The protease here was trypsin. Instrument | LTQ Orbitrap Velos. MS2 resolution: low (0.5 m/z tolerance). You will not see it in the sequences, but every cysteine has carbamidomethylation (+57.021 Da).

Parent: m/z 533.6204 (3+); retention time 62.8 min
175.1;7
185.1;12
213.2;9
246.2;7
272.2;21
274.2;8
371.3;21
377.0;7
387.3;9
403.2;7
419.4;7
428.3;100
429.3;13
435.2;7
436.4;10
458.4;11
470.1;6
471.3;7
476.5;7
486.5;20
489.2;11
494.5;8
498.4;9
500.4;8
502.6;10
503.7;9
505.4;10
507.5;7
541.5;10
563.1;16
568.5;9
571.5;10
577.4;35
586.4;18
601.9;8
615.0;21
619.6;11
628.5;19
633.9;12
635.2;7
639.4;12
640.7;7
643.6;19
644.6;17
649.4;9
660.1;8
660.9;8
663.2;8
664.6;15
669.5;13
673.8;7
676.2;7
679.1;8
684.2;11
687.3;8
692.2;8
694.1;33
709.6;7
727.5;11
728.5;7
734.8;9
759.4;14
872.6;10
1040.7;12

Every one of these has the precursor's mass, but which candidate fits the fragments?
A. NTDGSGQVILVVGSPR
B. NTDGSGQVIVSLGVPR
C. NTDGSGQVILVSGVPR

B, sequence NTDGSGQVIVSLGVPR.

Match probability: 99%
Peaks accounted for: 175.1 = y1 | 272.2 = y2 | 371.3 = y3 | 428.3 = y4 | 429.3 = y4 13C | 486.5 = b10 2+ | 541.5 = y5 | 563.1 = y11 2+ | 577.4 = b12-H2O 2+ | 586.4 = b12 2+ | 615.0 = b13 2+ | 628.5 = y6 | 664.6 = b14 2+ | 709.6 = y7-H2O | 727.5 = y7 | 728.5 = y7 13C | 759.4 = b8 | 872.6 = b9